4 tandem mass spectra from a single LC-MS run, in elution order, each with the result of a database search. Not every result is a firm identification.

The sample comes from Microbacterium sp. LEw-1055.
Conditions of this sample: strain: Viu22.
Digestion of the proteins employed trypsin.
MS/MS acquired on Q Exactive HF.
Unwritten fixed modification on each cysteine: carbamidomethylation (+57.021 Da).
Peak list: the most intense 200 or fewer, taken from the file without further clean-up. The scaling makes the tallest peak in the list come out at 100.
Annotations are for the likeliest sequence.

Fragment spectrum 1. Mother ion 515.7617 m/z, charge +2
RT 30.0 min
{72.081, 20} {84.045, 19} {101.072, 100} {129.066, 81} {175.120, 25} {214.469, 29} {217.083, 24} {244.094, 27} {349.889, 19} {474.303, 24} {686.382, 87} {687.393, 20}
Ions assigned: y1 at 175.120 | y4 at 474.303 | y6 at 686.382 | b2 at 129.066 | b3 at 244.094 | a2 at 101.072 | DT internal at 217.083 | immonium V at 72.081
Top hit: GADTPDTVVR
Posterior probability: 99%

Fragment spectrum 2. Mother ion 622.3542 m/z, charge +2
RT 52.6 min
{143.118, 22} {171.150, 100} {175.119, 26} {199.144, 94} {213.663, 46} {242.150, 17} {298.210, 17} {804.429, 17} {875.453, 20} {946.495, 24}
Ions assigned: y1 at 175.119 | y8 at 804.429 | y9 at 875.453 | y10 at 946.495 | b2 at 199.144 | b3 at 298.210 | a2 at 171.150 | VAA internal at 242.150
Top hit: VVVAASGTGLVDR
Posterior probability: 90%

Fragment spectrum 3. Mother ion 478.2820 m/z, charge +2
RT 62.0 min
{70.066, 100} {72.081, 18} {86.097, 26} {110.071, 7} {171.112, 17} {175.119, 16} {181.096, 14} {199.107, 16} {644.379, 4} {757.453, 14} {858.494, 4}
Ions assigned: y1 at 175.119 | y6 at 644.379 | y7 at 757.453 | b2 at 199.107 | b2-H2O at 181.096 | a2 at 171.112 | immonium P at 70.066 | immonium V at 72.081 | immonium L/I at 86.097
Top hit: TPLAIVDAR
Posterior probability: 90%

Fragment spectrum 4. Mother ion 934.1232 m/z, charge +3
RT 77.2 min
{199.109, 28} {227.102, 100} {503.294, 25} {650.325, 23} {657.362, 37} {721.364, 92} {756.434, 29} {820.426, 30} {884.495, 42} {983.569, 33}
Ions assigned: y4 at 503.294 | y5 at 650.325 | y6 at 721.364 | y7 at 820.426 | y7-CH4SO at 756.434 | y8-CH4SO at 884.495 | y9-CH4SO at 983.569
Top hit: AIIDQYATHPGDTGSPEVQVAM[Oxidation]LSQR
Posterior probability: 60%